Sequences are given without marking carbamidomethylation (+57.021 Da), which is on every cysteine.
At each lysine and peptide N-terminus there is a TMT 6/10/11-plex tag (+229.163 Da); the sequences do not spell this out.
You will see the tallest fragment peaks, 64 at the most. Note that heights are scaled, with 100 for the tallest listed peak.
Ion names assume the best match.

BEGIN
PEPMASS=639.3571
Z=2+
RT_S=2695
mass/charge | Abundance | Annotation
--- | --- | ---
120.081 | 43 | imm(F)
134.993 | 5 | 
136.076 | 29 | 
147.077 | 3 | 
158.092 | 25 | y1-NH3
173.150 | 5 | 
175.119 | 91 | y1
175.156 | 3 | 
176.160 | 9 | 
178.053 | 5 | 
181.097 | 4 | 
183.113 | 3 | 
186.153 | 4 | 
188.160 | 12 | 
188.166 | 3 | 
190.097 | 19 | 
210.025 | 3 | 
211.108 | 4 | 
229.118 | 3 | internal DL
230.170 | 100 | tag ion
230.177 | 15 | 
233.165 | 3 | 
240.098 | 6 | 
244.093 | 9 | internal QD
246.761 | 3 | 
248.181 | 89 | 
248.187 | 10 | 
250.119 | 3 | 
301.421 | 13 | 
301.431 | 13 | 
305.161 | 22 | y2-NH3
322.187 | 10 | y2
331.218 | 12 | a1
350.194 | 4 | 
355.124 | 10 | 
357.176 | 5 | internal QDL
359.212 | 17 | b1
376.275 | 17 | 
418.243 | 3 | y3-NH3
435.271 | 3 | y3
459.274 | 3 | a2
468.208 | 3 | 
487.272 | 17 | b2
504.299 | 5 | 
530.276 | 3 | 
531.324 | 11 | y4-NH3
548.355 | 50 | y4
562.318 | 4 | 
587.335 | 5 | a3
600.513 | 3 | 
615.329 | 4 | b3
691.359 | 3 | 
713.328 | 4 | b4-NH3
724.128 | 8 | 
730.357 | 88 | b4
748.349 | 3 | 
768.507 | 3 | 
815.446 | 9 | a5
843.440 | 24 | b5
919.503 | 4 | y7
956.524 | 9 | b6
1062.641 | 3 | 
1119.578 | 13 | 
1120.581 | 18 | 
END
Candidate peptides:
1. EQQDLLFR	very strong
Molecular formula: C54[13C]4H93N14[15N]O17 | Monoisotopic mass: 1276.6978 Da | Mass error: +1.4 ppm | Explained intensity: 61% | Backbone bonds with an ion: 7 of 7 | Protein: Sorting nexin-14 (Snx14, Q8BHY8) | Residues: 369-376 | Organism: Mus musculus | Measured neutral mass: 1276.700 Da | Residues whose order the peaks leave open: none

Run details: Taxon: Mus musculus. Experimental condition: run type: fraction series; material: hippocampus; time: 12 months of age; extract: RIPA-insoluble fraction (8 M urea, 2% SDS); tmt mix: wild type and N40K transgenic; fraction: 33. The protease used was trypsin. How were the spectra acquired? On Q Exactive HF, using HCD.